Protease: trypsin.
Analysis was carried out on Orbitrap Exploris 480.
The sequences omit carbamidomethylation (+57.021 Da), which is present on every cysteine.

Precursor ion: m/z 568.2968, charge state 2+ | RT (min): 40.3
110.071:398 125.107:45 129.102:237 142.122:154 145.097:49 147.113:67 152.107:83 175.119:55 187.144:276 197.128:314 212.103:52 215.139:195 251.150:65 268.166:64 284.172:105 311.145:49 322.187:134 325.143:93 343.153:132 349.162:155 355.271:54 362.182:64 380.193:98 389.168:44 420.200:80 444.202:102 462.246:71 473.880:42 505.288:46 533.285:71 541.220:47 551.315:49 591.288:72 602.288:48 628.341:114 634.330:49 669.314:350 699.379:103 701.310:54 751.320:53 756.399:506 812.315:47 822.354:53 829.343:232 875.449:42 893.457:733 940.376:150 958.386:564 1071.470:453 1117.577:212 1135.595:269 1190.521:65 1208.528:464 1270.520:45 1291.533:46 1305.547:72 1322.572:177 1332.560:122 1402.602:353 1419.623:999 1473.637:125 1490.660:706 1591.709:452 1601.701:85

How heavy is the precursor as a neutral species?
That works out to 1134.579 Da: (m/z − 1.00728) × 2.

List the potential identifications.
EIHGAGPEGLR
Posterior probability: 0.99
Competing matches: none

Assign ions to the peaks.
| m/z | ion |
|---|---|
| 110.071 | H immonium |
| 175.119 | y1 |
| 215.139 | a2 |
| 362.182 | b3-H2O |
| 380.193 | b3 |
| 628.341 | y6 |
| 699.379 | y7 |
| 756.399 | y8 |
| 875.449 | y9-H2O |
| 893.457 | y9 |